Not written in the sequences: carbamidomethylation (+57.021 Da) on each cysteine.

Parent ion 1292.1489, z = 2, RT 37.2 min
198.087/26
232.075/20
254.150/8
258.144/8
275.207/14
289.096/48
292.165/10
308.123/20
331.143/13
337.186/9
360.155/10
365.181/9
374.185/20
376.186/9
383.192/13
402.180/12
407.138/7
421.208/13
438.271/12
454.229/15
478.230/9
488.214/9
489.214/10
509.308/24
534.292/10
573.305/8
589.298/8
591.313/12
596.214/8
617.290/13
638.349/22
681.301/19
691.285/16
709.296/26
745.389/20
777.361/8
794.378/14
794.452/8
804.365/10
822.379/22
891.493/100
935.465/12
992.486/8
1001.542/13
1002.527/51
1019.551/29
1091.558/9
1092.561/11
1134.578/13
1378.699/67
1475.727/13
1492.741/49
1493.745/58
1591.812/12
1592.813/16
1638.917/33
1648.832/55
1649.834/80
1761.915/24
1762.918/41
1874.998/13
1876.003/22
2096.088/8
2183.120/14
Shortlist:
1. ACGISGYLLGVNPFDQPGVEAYKK: 99%
PTMs: only the fixed ones | Matched intensity: 83% | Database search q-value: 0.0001 | Stretches of unproven order: A1-C2, G6-Y7, P13-F14, P17-V19
Assigned peaks:
198.087/26 <?>
232.075/20 <b2>
254.150/8 <int. PGV>
258.144/8 <int. GIS>
275.207/14 <y2>
289.096/48 <b3>
292.165/10 <int. YK>
308.123/20 <int. SGY>
331.143/13 <int. CGI>
337.186/9 <?>
360.155/10 <int. PFD>
365.181/9 <?>
374.185/20 <a4>
376.186/9 <?>
383.192/13 <int. PGVE>
402.180/12 <b4>
407.138/7 <?>
421.208/13 <int. ISGY>
438.271/12 <y3>
454.229/15 <int. PGVEA>
478.230/9 <?>
488.214/9 <int. PFDQ>
489.214/10 <b5>
509.308/24 <y4>
534.292/10 <?>
573.305/8 <?>
589.298/8 <?>
591.313/12 <?>
596.214/8 <?>
617.290/13 <int. PGVEAY>
638.349/22 <y5>
681.301/19 <a7>
691.285/16 <b7-18>
709.296/26 <b7>
745.389/20 <?>
777.361/8 <?>
794.378/14 <?>
794.452/8 <?>
804.365/10 <b8-18>
822.379/22 <b8>
891.493/100 <y8>
935.465/12 <b9>
992.486/8 <b10>
1001.542/13 <y9-18>
1002.527/51 <y9-17>
1019.551/29 <y9>
1091.558/9 <b11>
1092.561/11 <b11 isotope>
1134.578/13 <y10>
1378.699/67 <y12>
1475.727/13 <y13-17>
1492.741/49 <y13>
1493.745/58 <y13 isotope>
1591.812/12 <y14>
1592.813/16 <y14 isotope>
1638.917/33 <?>
1648.832/55 <y15>
1649.834/80 <y15 isotope>
1761.915/24 <y16>
1762.918/41 <y16 isotope>
1874.998/13 <y17>
1876.003/22 <y17 isotope>
2096.088/8 <?>
2183.120/14 <?>

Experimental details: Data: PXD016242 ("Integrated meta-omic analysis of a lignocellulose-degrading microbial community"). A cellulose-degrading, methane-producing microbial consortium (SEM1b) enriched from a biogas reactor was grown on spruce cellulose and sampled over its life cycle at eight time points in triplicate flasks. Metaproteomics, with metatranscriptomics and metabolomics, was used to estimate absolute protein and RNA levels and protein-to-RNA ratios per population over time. Recorded for this sample: organism: SEM1b microbial consortium (Ruminiclostridium thermocellum, Coprothermobacter proteolyticus, Methanothermobacter thermautotrophicus and others); material: cells from culture; medium: spruce cellulose medium; time: 18 h. Peptides were generated by digestion with trypsin. Instrument used: Q Exactive. Fragmentation used: HCD.